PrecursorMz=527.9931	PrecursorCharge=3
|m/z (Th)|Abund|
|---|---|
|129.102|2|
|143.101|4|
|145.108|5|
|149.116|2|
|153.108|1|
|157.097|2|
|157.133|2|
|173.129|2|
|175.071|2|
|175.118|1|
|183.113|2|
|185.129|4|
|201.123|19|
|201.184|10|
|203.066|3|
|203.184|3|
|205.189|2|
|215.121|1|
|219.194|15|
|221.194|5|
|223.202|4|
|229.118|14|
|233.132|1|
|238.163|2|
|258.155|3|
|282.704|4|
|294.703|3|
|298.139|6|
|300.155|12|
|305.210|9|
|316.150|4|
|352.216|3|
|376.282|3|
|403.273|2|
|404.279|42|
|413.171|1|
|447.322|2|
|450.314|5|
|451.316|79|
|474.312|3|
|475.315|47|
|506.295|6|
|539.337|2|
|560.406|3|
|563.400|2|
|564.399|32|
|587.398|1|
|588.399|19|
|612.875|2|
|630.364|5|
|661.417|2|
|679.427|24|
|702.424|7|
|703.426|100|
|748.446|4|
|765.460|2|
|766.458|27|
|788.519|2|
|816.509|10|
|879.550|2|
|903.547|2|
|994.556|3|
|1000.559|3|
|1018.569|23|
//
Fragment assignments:
- b4, 703.426
- y1, 451.316
- b2, 475.315
- b1, 404.279
- y2, 564.399
- y4, 766.458
- y3, 679.427
- b7, 1018.569
- int. LS, 201.123
- b3, 588.399
- int. LD, 229.118
- int. ALD, 300.155
- b5, 816.509
- cleaved tag, 305.210
- int. DLS-H2O, 298.139
- int. DLS, 316.150
- y2++, 282.704
- y4-H2O, 748.446
- int. AL, 185.129
- a1, 376.282
- int. SD, 203.066
- a3, 560.406
- b7-H2O, 1000.559
- a2, 447.322
- int. LS-H2O, 183.113
- int. SD-CO, 175.071
- a5, 788.519
- y3-H2O, 661.417
- int. AL-CO, 157.133
- int. LS-CO, 173.129
- b6, 903.547
Peptide: [iTRAQ8plex]-VALDLSDLK[iTRAQ8plex]
Confidence: firm
Elemental formula: C57[13C]14H124N16[15N]2O21; Calculated monoisotopic mass: 1580.9599 Da; Share of listed intensity explained: 82%; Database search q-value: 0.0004; Taxon: Phaeodactylum tricornutum; Precursor neutral mass: 1580.957 Da; Stretches of unproven order: none

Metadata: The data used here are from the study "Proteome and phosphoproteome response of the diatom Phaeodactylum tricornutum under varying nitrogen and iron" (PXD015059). Taxonomy: Phaeodactylum tricornutum. The sample: material: cells. Protein cleavage by trypsin. Tandem mass spectra were obtained on LTQ Orbitrap Velos.